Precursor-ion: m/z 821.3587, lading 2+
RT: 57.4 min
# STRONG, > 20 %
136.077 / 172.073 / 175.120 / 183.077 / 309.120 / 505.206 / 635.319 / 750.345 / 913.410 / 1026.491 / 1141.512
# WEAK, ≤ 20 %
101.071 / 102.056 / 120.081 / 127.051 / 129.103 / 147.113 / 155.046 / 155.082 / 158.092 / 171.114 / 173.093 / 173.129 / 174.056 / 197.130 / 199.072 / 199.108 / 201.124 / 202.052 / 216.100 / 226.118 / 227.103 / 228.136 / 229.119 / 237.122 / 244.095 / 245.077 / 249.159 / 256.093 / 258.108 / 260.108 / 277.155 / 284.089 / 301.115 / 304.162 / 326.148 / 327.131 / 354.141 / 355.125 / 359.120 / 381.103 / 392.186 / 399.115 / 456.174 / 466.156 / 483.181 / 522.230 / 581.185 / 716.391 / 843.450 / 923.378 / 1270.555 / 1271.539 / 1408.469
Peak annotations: a1 102.056, Y immonium 136.077, y1-NH3 158.092, internal-GN 172.073, a2 173.093, y1 175.120, b2-H2O 183.077, internal-DI-CO 201.124, internal-NE-CO 216.100, internal-DI 229.119, internal-NE 244.095, internal-ED 245.077, internal-IY-CO 249.159, b3 258.108, internal-IY 277.155, internal-GNE 301.115, y2 304.162, b4-H2O 354.141, b4-NH3 355.125, internal-NED 359.120, b5-H2O 483.181, y3-NH3 505.206, y3 522.230, y4 635.319, y5 750.345, y6 913.410, y7 1026.491, y8 1141.512, y9 1270.555
Peptide: EAGNEDIYDIW(+31.99)ER
Estimated confidence: probable, 90%
Modified residues: dioxidation on W11; Calculated monoisotopic mass: 1640.6954 Da; Mass error: +4.5 ppm; Explained intensity: 71%; Measured neutral mass: 1640.703 Da

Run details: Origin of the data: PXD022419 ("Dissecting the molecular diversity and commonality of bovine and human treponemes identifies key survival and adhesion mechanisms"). The sample: organism: Treponema sp. T19; material: cell pellet. Proteins were subjected to digestion with trypsin. The measurements were made on Q Exactive.